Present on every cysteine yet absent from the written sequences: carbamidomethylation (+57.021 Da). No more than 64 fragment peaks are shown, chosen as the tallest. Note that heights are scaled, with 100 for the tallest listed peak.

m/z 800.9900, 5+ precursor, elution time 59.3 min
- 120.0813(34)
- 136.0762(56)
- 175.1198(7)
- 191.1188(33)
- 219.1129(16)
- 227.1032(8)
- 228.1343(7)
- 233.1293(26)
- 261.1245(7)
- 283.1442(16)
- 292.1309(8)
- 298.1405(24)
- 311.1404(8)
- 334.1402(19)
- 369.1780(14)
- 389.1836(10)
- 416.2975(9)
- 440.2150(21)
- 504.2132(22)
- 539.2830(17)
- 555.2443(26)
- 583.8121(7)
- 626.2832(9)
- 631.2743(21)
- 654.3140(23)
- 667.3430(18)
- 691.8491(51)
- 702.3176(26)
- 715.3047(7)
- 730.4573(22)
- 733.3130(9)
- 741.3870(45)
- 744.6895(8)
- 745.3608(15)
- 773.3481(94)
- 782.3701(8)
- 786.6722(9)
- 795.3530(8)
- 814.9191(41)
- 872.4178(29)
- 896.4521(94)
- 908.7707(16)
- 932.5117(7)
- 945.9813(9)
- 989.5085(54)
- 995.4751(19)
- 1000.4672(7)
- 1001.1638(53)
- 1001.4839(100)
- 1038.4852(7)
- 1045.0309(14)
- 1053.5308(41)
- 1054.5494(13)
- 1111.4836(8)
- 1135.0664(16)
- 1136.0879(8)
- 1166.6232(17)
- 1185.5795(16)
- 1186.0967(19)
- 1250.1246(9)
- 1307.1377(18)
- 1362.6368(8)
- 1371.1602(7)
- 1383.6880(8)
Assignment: AFDPEAAAVQPYQDQTYQSVYFVSESFSDAKDKLR (confidence 99%)
Modifications: none
Calculated monoisotopic mass: 3999.8803 Da
Cleavages seen: 23 of 34
Taxon: Homo sapiens
Ion assignments: 120.0813 F immonium, 136.0762 Y immonium, 175.1198 y(1), 191.1188 a(2), 219.1129 b(2), 227.1032 int PE, 228.1343 int VQ, 233.1293 int PY-CO, 261.1245 int PY, 283.1442 int YF-CO, 292.1309 int YQ, 298.1405 int PEA, 311.1404 int YF, 334.1402 b(3), 369.1780 int PEAA, 389.1836 int QPY, 416.2975 y(3), 440.2150 int PEAAA, 504.2132 int PYQD, 539.2830 int PEAAAV, 583.8121 y(10)++, 631.2743 b(6), 691.8491 y(12)++, 702.3176 b(7), 730.4573 y(6), 733.3130 int PYQDQT, 741.3870 y(13)++, 773.3481 b(8), 814.9191 y(14)++, 872.4178 b(9), 896.4521 y(15)++, 932.5117 y(8), 945.9813 y(16)++, 989.5085 y(17)++, 1000.4672 b(10), 1045.0309 y(18)-NH3++, 1053.5308 y(18)++, 1135.0664 y(19)++, 1166.6232 y(10), 1185.5795 y(20)++, 1307.1377 y(22)++, 1362.6368 y(23)-NH3++, 1371.1602 y(23)++

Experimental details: The biological material was derived from Homo sapiens. Digestion of the proteins employed trypsin. Precursor fragmentation: HCD.